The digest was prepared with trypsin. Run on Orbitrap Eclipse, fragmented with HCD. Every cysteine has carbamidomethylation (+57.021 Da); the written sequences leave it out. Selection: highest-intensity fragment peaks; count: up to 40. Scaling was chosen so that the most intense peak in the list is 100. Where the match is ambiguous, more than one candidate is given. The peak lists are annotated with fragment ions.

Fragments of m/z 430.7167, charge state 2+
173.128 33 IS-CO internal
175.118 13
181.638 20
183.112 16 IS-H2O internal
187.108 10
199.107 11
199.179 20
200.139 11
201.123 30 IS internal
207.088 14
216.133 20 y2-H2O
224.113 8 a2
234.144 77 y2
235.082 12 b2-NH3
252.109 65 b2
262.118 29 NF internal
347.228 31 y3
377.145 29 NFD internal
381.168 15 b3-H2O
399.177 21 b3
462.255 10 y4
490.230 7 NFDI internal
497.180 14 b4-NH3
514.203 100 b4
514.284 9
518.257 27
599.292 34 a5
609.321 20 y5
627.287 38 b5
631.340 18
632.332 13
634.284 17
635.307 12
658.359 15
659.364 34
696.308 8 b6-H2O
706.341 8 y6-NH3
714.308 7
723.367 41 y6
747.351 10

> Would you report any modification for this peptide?
No, there is none to report.

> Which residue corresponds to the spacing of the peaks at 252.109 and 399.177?
Here the gap is 147.068, a match for phenylalanine (F) with its residue mass of 147.068.

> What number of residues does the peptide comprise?
Length: 7 residues.

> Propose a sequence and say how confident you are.
1) HNFDISK [near certain, 99%]